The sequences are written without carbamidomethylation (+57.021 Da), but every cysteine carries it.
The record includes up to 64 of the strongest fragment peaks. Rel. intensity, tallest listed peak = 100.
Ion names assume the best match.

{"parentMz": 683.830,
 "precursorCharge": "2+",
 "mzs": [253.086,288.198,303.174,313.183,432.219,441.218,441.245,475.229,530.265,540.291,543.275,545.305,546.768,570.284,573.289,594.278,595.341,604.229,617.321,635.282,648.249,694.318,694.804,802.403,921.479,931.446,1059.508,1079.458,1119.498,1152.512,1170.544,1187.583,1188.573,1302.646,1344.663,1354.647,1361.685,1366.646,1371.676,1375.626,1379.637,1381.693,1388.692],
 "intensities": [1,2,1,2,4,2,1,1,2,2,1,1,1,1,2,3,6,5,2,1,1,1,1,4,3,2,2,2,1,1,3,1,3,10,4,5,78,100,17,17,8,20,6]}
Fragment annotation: {"288.198": "y2", "540.291": "y4", "1079.458": "b9", "1366.646": "parent"}
ID: HDQM[Oxidation]LSVHDIR (weak)
Observed mass: 1365.645 Da

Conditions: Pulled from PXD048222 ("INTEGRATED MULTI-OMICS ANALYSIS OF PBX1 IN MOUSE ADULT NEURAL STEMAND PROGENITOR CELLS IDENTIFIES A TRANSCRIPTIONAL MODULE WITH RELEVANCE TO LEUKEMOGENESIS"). The sample under study is from Mus musculus. Enzymatic digestion was performed using trypsin. MS/MS acquired on timsTOF Pro 2. The software merged each recognised isotope cluster into one peak at charge 1.